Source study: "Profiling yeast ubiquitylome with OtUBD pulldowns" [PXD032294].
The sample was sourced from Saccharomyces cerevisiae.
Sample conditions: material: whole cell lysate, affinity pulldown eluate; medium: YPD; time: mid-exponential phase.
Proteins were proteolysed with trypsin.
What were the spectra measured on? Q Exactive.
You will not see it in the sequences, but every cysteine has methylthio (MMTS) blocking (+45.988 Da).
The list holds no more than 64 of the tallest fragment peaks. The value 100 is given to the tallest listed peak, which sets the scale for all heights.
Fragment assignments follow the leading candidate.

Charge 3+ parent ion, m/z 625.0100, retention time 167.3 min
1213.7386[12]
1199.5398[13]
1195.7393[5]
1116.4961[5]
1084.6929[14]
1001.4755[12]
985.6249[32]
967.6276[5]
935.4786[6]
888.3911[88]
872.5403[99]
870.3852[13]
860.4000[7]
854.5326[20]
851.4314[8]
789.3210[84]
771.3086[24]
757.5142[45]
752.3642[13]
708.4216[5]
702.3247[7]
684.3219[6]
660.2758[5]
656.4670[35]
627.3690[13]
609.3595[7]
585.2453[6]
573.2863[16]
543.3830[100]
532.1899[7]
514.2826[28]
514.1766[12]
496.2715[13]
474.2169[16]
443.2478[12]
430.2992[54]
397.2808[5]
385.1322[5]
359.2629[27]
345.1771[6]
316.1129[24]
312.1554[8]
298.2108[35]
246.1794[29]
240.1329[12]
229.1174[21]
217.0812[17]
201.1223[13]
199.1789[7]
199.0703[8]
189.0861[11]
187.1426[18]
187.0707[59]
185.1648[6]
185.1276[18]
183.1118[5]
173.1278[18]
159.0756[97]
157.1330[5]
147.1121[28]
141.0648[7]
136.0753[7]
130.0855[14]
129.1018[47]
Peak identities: y1 = 147.1121; y2 = 246.1794; y3 = 359.2629; y4 = 430.2992; y5 = 543.3830; y6 = 656.4670; y7 = 757.5142; y8 = 872.5403; y9 = 985.6249; y10 = 1084.6929; y11 = 1213.7386; b2 = 187.0707; b3 = 316.1129; b5 = 532.1899; b6 = 660.2758; b7 = 789.3210; b8 = 888.3911; b9 = 1001.4755; b10 = 1116.4961; y1-H2O = 129.1018; y1-NH3 = 130.0855; y8-H2O = 854.5326; b4-H2O = 385.1322; b5-H2O = 514.1766; b7-H2O = 771.3086; b8-H2O = 870.3852; b11-H2O = 1199.5398; a2 = 159.0756; a8 = 860.4000; internal LA-CO = 157.1330; internal LA = 185.1276; internal ES-CO = 189.0861; internal ES-H2O = 199.0703; internal EV-CO = 201.1223; internal ES = 217.0812; internal EV = 229.1174; internal ILA = 298.2108; internal SEK = 345.1771; internal LALV = 397.2808; internal IDTI = 443.2478; internal ESEK = 474.2169
Best hit: DAESEKEVIDTILALVK - 0.99
Formula: C82H141N19O30 | Monoisotopic mass: 1872.0092 Da | Precursor error: -0.5 ppm | Matched intensity: 84% | Bond coverage: 14 of 16 | Protein match: Pyruvate decarboxylase isozyme 1 (PDC1, P06169) | Measured neutral mass: 1872.008 Da | Order taken from the database: D1-A2, S4-E5